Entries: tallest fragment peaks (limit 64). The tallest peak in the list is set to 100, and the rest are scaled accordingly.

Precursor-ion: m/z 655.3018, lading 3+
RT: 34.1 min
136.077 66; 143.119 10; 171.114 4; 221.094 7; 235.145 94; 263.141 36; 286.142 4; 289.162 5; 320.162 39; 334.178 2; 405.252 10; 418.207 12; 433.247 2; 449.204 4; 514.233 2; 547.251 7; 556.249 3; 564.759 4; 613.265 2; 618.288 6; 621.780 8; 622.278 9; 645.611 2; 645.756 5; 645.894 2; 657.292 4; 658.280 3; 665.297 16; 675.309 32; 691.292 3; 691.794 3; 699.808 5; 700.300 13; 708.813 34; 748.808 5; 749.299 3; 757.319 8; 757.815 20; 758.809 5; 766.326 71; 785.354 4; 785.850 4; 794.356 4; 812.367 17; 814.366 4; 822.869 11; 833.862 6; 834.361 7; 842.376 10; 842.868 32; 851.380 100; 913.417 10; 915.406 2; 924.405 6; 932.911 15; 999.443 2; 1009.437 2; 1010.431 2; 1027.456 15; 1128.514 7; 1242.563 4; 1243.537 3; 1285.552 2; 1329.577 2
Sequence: VYGIDSSNTNTHGAEERN
Chance of being right: 99%
Backbone bonds with an ion: 16 of 17
Protein: Probable methyltransferase-like protein 25 (METTL25, Q8N6Q8)
Protein's organism: Homo sapiens
Matched peaks:
| m/z | ion |
|---|---|
| 136.077 | imm(Y) |
| 143.119 | internal-GI-CO |
| 171.114 | internal-GI |
| 221.094 | internal-YG |
| 235.145 | a2 |
| 263.141 | b2 |
| 286.142 | internal-GID |
| 289.162 | y2 |
| 320.162 | b3 |
| 334.178 | internal-YGI |
| 405.252 | a4 |
| 418.207 | y3 |
| 433.247 | b4 |
| 449.204 | internal-YGID |
| 514.233 | y9++ |
| 547.251 | y4 |
| 556.249 | y10-NH3++ |
| 564.759 | y10++ |
| 613.265 | y11-NH3++ |
| 618.288 | y5 |
| 621.780 | y11++ |
| 622.278 | y17+++ |
| 657.292 | y6-H2O |
| 658.280 | y6-NH3 |
| 665.297 | y12++ |
| 675.309 | y6 |
| 699.808 | y13-H2O++ |
| 700.300 | y13-NH3++ |
| 708.813 | y13++ |
| 757.319 | y14-H2O++ |
| 757.815 | y14-NH3++ |
| 766.326 | y14++ |
| 794.356 | y7-H2O |
| 812.367 | y7 |
| 822.869 | y15++ |
| 842.376 | y16-H2O++ |
| 842.868 | y16-NH3++ |
| 851.380 | y16++ |
| 913.417 | y8 |
| 924.405 | y17-NH3++ |
| 932.911 | y17++ |
| 1010.431 | y9-NH3 |
| 1027.456 | y9 |
| 1128.514 | y10 |
| 1242.563 | y11 |
| 1329.577 | y12 |

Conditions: Species: Homo sapiens. Note that fragmentation was by HCD.